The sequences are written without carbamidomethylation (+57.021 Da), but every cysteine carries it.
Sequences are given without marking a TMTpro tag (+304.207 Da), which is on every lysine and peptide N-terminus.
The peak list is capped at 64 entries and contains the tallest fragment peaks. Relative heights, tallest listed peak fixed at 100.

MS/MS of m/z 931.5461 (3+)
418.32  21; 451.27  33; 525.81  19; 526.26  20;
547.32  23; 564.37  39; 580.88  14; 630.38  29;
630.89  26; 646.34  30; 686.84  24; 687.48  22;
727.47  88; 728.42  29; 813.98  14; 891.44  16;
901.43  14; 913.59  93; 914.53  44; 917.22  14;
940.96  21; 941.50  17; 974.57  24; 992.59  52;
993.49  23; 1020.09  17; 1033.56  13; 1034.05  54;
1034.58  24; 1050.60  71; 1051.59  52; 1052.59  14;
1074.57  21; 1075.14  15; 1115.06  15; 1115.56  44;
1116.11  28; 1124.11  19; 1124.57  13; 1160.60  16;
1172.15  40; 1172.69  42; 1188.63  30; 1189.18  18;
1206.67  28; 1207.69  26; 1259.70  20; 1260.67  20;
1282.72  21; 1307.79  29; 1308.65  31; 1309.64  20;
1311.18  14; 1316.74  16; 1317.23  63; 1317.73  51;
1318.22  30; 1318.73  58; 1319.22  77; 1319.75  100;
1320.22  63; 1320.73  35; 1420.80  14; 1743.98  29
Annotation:
  913.59 y4
  727.47 y3
  1050.60 y5
  1034.05 b17++
  992.59 b7
  1051.59 y5 isotope
  1115.56 b18++
  914.53 y4 isotope
  1172.15 b19++
  564.37 y2
  451.27 y1
  1188.63 y7-H2O or y19++
  646.34 b3
  1307.79 y8
  630.38 b10++
  728.42 y3 isotope
  1206.67 y7
  1207.69 y7 isotope
  974.57 b7-H2O
  686.84 b11++
  993.49 b7 isotope
  547.32 b2
  418.32 b1
  940.96 b16++
  1074.57 y17++
  1259.70 b10
  1260.67 b10 isotope
  525.81 y5++
  1124.11 y18++
  891.44 b6
  1160.60 b9
  901.43 y13++
  1420.80 y9
  580.88 b9++
Top candidate: IEVSGTTPAVLLTGVHWYLK
ID confidence: 99%
Not ruled out: n/a
Mods: only the fixed ones; Chemical formula: C119[13C]14H212N26[15N]4O34; Monoisotopic mass: 2791.6133 Da; Bonds covered: 15 of 19; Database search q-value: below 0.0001; From protein: Alpha-N-acetylglucosaminidase (KY5_2214, A0A291Q6K1); Observed mass: 2791.616 Da; Order taken from the database: S4-T6, P8-A9, G14-V15

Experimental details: This one is from Streptomyces formicae. Sample conditions: material: whole-cell biomass; medium: SFM agar; time: 5 days growth. Cleavage enzyme: trypsin. Note that the data were acquired on Orbitrap Eclipse with CID fragmentation. Fragment tolerance: 0.5 m/z.